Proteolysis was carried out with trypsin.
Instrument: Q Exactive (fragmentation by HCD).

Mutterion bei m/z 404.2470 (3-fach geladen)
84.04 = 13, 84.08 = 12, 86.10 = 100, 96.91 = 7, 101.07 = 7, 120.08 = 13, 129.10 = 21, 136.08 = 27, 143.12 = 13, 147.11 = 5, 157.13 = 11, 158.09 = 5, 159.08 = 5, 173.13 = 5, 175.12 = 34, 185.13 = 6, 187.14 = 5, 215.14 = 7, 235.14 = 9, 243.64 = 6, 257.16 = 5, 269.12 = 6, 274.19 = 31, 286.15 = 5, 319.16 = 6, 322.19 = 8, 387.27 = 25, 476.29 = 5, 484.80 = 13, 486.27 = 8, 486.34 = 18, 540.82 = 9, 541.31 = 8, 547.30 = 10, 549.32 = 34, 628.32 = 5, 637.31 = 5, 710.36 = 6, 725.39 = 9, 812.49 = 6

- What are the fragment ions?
  175.12: y1 +R
274.19: y2 +V
387.27: y3 +L
486.34: y4 +V
812.49: y7 +PTQ
484.80: y8^2+ +R
549.32: y9^2+ +E
725.39: b6
158.09: y1-17
257.16: y2-17
476.29: y8-17^2+
540.82: y9-17^2+
215.14: a2
286.15: internal ER
84.04: Imm-E-18
86.10: Imm-L/I
101.07: Imm-Q

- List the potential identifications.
  * IERPTQVLVR	99%

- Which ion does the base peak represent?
  For m/z 86.10, the assignment is Imm-L/I: the immonium ion of leucine or isoleucine.

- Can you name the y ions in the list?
  y1, y2, y3, y4, y7, y8 and y9.

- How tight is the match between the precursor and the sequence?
  Error -0.2 ppm vs. calculated m/z 404.2471.